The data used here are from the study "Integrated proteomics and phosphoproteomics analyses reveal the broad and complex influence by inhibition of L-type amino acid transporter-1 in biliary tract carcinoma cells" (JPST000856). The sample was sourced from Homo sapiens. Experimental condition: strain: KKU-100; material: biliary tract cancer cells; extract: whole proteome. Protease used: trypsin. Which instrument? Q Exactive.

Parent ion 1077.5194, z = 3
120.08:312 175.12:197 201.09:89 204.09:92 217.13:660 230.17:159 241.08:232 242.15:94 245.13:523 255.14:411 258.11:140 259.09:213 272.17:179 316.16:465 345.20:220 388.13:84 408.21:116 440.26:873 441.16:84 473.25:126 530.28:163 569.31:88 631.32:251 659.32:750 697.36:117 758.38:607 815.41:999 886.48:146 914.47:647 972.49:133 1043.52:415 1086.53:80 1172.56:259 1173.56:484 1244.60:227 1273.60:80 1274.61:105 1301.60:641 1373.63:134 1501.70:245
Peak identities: y1 (175.12); y2 (272.17); y4 (440.26); y5 (569.31); y6 (697.36); y8 (972.49); y9 (1086.53); y10 (1173.56); y11 (1244.60); y12 (1373.63); y14 (1501.70); b1 (345.20); b2 (473.25); b3 (530.28); b4 (659.32); b5 (758.38); b6 (815.41); b7 (914.47); b8 (1043.52); b9 (1172.56); b10 (1301.60); y2-NH3 (255.14); a4 (631.32); a7 (886.48); a10 (1273.60); AE internal (201.09); PF-CO internal (217.13); EE-H2O internal (241.08); ALG internal (242.15); PF internal (245.13); QE internal (258.11); EE internal (259.09); PFA internal (316.16); EEE internal (388.13); immonium F (120.08); whole tag (230.17); a10 M+1 (1274.61)
Proposed sequence: [+229.1629]-DQGEVGVEEEPFALGAEASNFQQEPAPR - near certain
PTMs: a TMT 6/10/11-plex tag on the N-terminus; Elemental formula: C137[13C]4H213N36[15N]O50; Precursor error: -0.1 ppm; Share of listed intensity explained: 98%; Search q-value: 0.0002; Residues whose order the peaks leave open: P11-L14, G15-A16, F21-Q22, P25-A26